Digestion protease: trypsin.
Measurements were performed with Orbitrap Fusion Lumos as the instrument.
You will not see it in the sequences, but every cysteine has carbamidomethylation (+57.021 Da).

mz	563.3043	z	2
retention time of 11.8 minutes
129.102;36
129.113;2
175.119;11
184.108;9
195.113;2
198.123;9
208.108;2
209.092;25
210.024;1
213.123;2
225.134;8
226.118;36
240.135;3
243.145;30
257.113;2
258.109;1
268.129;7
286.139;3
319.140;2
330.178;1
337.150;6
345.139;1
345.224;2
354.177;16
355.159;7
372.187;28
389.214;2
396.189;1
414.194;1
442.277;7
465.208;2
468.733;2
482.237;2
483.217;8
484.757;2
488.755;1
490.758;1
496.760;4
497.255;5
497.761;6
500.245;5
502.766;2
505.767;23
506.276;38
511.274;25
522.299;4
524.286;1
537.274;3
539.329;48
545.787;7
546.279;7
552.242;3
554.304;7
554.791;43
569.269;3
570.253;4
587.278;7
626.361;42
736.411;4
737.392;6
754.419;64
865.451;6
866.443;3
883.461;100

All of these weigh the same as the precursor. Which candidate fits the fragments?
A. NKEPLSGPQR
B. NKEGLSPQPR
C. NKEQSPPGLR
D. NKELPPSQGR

Choose C, NKEQSPPGLR.

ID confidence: 99%
Peaks accounted for: 175.119: y1, 345.224: y3, 442.277: y4, 539.329: y5, 626.361: y6, 754.419: y7, 883.461: y8, 506.276: y9²⁺, 243.145: b2, 372.187: b3, 500.245: b4, 587.278: b5, 522.299: y5-NH3, 736.411: y7-H2O, 737.392: y7-NH3, 865.451: y8-H2O, 866.443: y8-NH3, 225.134: b2-H2O, 226.118: b2-NH3, 354.177: b3-H2O, 355.159: b3-NH3, 482.237: b4-H2O, 483.217: b4-NH3, 569.269: b5-H2O, 570.253: b5-NH3, 554.304: p-H2O²⁺, 554.791: p-NH3²⁺, 195.113: PP internal, 258.109: EQ internal, 345.139: EQS internal, 129.113: Imm-R